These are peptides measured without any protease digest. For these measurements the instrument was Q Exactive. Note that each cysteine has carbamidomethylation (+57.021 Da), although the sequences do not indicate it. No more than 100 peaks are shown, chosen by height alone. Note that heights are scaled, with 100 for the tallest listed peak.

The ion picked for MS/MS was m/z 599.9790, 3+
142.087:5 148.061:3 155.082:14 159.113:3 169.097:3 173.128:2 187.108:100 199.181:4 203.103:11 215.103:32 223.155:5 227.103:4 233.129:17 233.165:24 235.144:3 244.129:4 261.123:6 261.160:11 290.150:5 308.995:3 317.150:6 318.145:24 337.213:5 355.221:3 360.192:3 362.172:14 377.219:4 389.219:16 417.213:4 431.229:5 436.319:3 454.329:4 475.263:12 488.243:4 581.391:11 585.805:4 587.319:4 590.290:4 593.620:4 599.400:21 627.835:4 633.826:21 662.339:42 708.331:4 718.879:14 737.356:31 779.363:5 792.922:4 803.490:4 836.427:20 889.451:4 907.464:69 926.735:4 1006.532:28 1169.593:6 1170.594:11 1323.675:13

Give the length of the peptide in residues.
It contains 16 residues.

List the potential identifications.
#1 DVFLGPYVAVFDRGDK 99%

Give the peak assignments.
187.108 is a2, 907.464 is y8, 662.339 is y12(2+), 215.103 is b2, 737.356 is y6, 1006.532 is y9, 318.145 is GPY internal, 233.165 is FL-CO internal, 633.826 is y11(2+), 836.427 is y7, 233.129 is PY-CO internal, 155.082 is GP internal, 362.172 is b3, 718.879 is y13(2+), 261.160 is FL internal, 261.123 is PY internal, 1169.593 is y10, 431.229 is LGPY internal, 590.290 is y5, 244.129 is y2-H2O, 417.213 is GPYV internal, 889.451 is y8-H2O, 360.192 is PYV internal

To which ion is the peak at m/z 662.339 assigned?
m/z 662.339 corresponds to y12(2+), i.e. the last 12 residues (GPYVAVFDRGDK), charge 2+.